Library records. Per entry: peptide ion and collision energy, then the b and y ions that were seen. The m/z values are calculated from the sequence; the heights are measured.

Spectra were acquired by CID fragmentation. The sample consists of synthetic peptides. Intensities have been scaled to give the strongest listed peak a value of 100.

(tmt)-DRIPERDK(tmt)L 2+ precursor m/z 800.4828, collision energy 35
345.197 5 b1
489.360 51 y2
498.793 1 b6^2
501.298 7 b2
550.337 2 y7^2
556.307 6 b7^2
604.387 8 y3
614.382 3 b3
628.388 100 y8^2
711.435 3 b4
734.935 22 b8^2
760.488 14 y4
840.478 12 b5
986.583 10 y6
996.579 9 b6
1099.667 7 y7
1111.606 18 b7
1255.768 5 y8

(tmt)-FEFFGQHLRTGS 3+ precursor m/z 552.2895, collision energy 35
264.119 1 y3
335.685 60 y6^2
377.239 4 b1
399.714 3 y7^2
420.220 48 y4
428.225 22 y8^2
501.759 15 y9^2
506.281 28 b2
533.304 100 y5
561.782 27 b7^2
575.294 12 y10^2
618.324 15 b8^2
639.815 2 y11^2
653.350 77 b3
670.363 78 y6
696.375 15 b9^2
746.899 1 b10^2
775.409 7 b11^2
798.422 7 y7
800.418 42 b4
855.443 23 y8
857.440 30 b5
985.498 47 b6
1002.512 1 y9

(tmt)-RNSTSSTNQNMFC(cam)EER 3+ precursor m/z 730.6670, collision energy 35
250.661 2 b2^2
294.177 2 b3^2
304.162 39 y2
344.701 4 b4^2
370.655 4 y5^2
386.271 3 b1
388.217 4 b5^2
431.733 5 b6^2
433.204 6 y3
436.175 1 y6^2
482.256 13 b7^2
493.197 2 y7^2
500.314 3 b2
539.278 37 b8^2
557.226 2 y8^2
587.346 4 b3
593.235 33 y4
603.307 36 b9^2
614.248 4 y9^2
660.329 100 b10^2
664.772 6 y10^2
688.394 9 b4
708.288 10 y11^2
725.849 2 b11^2
740.303 46 y5
751.804 1 y12^2
775.426 5 b5
799.383 15 b12^2
802.327 2 y13^2
845.843 6 y14^2
862.458 5 b6
871.344 37 y6
879.398 20 b13^2
902.865 3 y15^2
943.920 61 b14^2
963.506 8 b7
985.387 39 y7
1008.441 35 b15^2
1077.549 8 b8
1113.445 13 y8
1205.607 3 b9
1227.488 8 y9
1319.650 2 b10
1328.536 3 y10
1415.568 1 y11
1450.691 1 b11

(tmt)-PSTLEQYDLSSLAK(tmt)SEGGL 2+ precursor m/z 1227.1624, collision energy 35
545.819 1 y9^2
628.387 3 b4
757.429 1 b5
784.922 1 y13^2
819.477 41 y6
848.951 2 y14^2
885.488 6 b6
890.514 52 y7
913.473 1 y15^2
970.015 7 y16^2
996.556 100 b14^2
1003.599 28 y8
1020.539 6 y17^2
1040.072 33 b15^2
1048.551 4 b7
1064.055 8 y18^2
1090.631 87 y9
1104.594 95 b16^2
1133.104 37 b17^2
1161.615 54 b18^2
1163.578 62 b8
1177.663 99 y10
1276.662 48 b9
1290.747 59 y11
1363.694 21 b10
1405.774 2 y12
1450.726 9 b11
1563.810 14 b12
1568.837 1 y13
1634.848 26 b13
1696.896 1 y14
1825.938 1 y15

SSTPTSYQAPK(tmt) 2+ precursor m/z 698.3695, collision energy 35
376.276 7 y1
473.328 86 y2
474.219 25 b5
544.366 34 y3
561.251 100 b6
611.337 21 y9^2
654.854 5 y10^2
672.424 26 y4
724.315 2 b7
835.488 17 y5
852.373 6 b8
922.520 7 y6
923.411 19 b9
1023.567 1 y7
1120.620 3 y8

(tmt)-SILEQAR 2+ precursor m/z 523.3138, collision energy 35
175.119 17 y1
246.156 3 y2
317.202 16 b1
374.215 54 y3
430.286 32 b2
503.257 9 y4
543.370 49 b3
616.341 21 y5
672.413 100 b4
729.425 26 y6
800.472 49 b5
871.509 37 b6